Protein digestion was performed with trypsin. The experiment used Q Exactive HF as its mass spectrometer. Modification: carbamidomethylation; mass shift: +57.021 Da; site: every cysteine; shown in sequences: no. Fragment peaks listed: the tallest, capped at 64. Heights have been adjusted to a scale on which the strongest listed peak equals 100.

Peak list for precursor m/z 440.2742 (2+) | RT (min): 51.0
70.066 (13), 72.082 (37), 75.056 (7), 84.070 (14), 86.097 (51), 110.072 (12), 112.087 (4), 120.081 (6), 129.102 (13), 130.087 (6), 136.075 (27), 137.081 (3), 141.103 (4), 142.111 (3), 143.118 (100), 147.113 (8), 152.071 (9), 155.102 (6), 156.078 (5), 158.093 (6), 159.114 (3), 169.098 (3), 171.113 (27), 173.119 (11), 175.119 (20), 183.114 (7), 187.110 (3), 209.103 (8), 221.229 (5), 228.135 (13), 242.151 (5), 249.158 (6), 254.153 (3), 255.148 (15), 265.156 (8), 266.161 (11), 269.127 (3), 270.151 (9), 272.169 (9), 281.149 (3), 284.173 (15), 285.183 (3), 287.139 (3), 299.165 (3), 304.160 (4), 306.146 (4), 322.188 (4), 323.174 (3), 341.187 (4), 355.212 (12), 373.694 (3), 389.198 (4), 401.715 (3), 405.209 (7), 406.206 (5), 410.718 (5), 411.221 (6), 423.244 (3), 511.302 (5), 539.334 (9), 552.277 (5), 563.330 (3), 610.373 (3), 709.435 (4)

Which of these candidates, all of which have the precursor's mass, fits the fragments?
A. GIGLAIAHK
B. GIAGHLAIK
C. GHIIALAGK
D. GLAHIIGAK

(A)
Compare the matched b and y ions: 7 for A, 4 for B, 1 for C and 4 for D.

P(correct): 99%
Fragment matches: 86.097 [imm(L/I)], 110.072 [imm(H)], 129.102 [y1-H2O], 130.087 [y1-NH3], 143.118 [a2], 147.113 [y1], 171.113 [b2], 209.103 [internal AH], 228.135 [b3], 242.151 [internal GLA], 266.161 [y2-H2O], 284.173 [y2], 322.188 [internal IAH], 355.212 [y3], 539.334 [y5], 709.435 [y7]